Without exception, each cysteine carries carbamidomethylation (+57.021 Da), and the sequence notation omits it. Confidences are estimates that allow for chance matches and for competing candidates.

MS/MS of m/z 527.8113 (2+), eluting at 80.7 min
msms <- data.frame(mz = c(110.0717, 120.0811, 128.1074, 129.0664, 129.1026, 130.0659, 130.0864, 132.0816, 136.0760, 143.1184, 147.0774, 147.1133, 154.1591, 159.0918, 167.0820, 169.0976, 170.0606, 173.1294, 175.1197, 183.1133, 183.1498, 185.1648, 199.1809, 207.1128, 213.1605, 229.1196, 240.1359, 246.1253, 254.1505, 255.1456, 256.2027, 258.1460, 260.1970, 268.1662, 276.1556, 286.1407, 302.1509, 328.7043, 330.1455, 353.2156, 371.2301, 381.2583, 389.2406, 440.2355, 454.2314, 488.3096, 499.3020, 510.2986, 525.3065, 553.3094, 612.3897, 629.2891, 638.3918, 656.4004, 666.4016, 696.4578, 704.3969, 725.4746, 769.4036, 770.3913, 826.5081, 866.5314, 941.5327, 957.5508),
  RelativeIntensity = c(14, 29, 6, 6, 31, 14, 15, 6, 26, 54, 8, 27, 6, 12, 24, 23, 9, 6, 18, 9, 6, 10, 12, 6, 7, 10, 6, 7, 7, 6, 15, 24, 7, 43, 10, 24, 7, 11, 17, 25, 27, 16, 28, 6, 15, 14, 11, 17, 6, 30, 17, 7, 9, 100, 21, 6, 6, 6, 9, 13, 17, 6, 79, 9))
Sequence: IDGLPAVLEK, probability 99%
Modified residues: none; Chemical formula: C48H83N11O15; Calculated monoisotopic mass: 1053.6070 Da; Mass error: +1.0 ppm; Matched intensity: 44%; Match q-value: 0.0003; Observed mass: 1053.608 Da
Ion assignments: 147.1133 = y1, 276.1556 = y2, 389.2406 = y3, 488.3096 = y4, 656.4004 = y6, 328.7043 = y6²⁺, 826.5081 = y8, 941.5327 = y9, 229.1196 = b2, 286.1407 = b3, 129.1026 = y1-H2O, 130.0864 = y1-NH3, 371.2301 = y3-H2O, 638.3918 = y6-H2O, 258.1460 = a3, 268.1662 = int. GLP

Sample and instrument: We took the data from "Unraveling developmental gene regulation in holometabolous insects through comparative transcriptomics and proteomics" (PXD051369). In terms of species, the sample is from Bombyx mori. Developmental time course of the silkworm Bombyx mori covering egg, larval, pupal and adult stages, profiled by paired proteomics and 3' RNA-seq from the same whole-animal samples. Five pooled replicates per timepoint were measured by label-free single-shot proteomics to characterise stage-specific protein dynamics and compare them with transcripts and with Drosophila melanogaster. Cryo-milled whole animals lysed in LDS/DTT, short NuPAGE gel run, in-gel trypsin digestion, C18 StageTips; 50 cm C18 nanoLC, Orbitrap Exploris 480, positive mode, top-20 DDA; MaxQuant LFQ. The sample: material: whole animal; time: pupa, day 3 post-pupation; stage: pupa. Enzymatic digestion was performed using trypsin. The instrument was Orbitrap Exploris 480, and the fragmentation method was HCD.